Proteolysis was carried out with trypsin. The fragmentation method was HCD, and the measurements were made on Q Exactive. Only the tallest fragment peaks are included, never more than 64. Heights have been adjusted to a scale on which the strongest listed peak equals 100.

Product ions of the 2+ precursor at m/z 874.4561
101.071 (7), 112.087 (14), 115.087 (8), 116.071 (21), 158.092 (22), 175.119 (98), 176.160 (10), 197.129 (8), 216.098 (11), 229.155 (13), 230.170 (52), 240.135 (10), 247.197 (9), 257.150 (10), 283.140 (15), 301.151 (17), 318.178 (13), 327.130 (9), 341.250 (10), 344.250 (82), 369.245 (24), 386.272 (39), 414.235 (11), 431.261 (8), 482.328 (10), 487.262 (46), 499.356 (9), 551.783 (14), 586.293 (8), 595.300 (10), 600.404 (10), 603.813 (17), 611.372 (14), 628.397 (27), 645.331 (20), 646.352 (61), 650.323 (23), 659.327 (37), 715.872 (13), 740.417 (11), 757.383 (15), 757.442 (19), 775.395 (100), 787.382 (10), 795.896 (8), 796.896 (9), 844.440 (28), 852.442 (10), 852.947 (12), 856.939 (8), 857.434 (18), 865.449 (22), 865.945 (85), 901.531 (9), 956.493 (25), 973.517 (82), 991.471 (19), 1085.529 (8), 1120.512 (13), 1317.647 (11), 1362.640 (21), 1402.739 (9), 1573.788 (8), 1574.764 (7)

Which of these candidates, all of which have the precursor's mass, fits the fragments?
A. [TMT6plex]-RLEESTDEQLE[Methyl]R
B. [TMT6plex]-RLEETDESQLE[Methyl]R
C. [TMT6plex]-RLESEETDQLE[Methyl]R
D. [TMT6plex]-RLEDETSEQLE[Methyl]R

Option B, [TMT6plex]-RLEETDESQLE[Methyl]R.

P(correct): 90%
Annotation:
101.071: immonium Q
112.087: immonium R-NH3
158.092: y1-NH3+
175.119: y1+
216.098: int SQ
229.155: int LE[Methyl]-CO
230.170: intact tag
257.150: int LE[Methyl]
301.151: y2-NH3+
318.178: y2+
386.272: b1+
414.235: y3-NH3+
431.261: y3+
482.328: b2-NH3+
487.262: b6++
499.356: b2+
551.783: b7++
586.293: b8-H2O++
595.300: b8++
600.404: a3+
611.372: b3-NH3+
628.397: b3+
646.352: y5+
650.323: b9-H2O++
659.327: b9++
715.872: b10++
740.417: b4-NH3+
757.383: y6-H2O+
757.442: b4+
775.395: y6+
865.449: prec-H2O++
865.945: prec-NH3++
956.493: b6-NH3+
973.517: b6+
991.471: y8+
1085.529: b7-NH3+
1120.512: y9+
1317.647: b9+
1362.640: y11+
1573.788: b11+